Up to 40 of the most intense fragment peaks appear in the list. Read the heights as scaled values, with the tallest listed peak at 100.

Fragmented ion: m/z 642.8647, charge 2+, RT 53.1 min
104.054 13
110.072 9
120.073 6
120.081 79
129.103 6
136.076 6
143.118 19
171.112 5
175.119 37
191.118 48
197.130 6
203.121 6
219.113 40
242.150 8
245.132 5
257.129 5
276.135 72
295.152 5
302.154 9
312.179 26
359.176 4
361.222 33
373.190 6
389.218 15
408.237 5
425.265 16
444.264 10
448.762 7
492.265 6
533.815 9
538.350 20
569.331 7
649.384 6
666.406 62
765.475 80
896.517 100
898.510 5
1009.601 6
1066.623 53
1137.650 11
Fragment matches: 175.119 = y1+; 312.179 = y2+; 425.265 = y3+; 538.350 = y4+; 666.406 = y5+; 765.475 = y6+; 896.517 = y7+; 448.762 = y7++; 1009.601 = y8+; 1066.623 = y9+; 533.815 = y9++; 1137.650 = y10+; 569.331 = y10++; 219.113 = b2+; 276.135 = b3+; 389.218 = b4+; 295.152 = y2-NH3+; 408.237 = y3-NH3+; 649.384 = y5-NH3+; 191.118 = a2+; 361.222 = a4+; 143.118 = int GL-CO; 171.112 = int GL; 242.150 = int QL; 245.132 = int LM; 302.154 = int GLM; 359.176 = int MVQ; 373.190 = int AGLM; 104.054 = M immonium; 110.072 = H immonium; 120.081 = F immonium
Potential peptides:
- FAGLMVQLLHR, probability 99%
Elemental formula: C59H97N17O13S
Calculated monoisotopic mass: 1283.7172 Da
Bonds covered: 10 of 10
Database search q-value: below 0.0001
Protein match: Uncharacterized protein (FUG_LOCUS350141, A0A2H3FU98)
Residues: 144-154

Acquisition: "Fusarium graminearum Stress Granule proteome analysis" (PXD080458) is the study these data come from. The sample was prepared from Fusarium graminearum. Conditions of this sample: extract: stress granule-enriched fraction. Proteins were cut into peptides with trypsin. Measured on Q Exactive.